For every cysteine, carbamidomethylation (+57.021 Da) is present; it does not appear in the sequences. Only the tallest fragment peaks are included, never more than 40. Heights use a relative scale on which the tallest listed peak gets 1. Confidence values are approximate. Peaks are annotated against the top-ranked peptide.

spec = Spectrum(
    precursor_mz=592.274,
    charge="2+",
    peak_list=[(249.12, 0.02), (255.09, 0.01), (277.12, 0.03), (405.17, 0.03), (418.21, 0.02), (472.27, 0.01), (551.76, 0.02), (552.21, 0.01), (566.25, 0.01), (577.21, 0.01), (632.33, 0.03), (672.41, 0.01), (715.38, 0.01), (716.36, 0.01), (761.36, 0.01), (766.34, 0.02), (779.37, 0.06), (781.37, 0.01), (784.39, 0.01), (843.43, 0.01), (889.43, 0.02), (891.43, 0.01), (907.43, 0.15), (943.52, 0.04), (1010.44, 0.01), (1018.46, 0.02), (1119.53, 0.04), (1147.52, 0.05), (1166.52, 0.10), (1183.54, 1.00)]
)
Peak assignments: y3 (418.21) | y4 (632.33) | y5 (779.37) | y6 (907.43) | b2 (277.12) | b3 (405.17) | b4 (552.21) | b5 (766.34) | y5-H2O (761.36) | y6-CH4SO (843.43) | y6-H2O (889.43) | y7-H2O (1018.46) | a2 (249.12) | parent (1183.54)
Likeliest peptide: FEQM(ox)K(hib)QDR (prob. 0.90)
Elemental formula: C49H78N14O18S; Bond coverage: 4 of 7; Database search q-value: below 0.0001; Order not fixed by the main ion series: F1-E2, Q6-R8

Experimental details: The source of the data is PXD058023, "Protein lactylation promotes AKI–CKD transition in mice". The biological source of the sample is Mus musculus. Recorded for this sample: material: kidney. Digestion enzyme: trypsin. Source instrument: timsTOF Pro. Processing: isotope clusters collapsed and converted to charge 1; other peaks left as measured.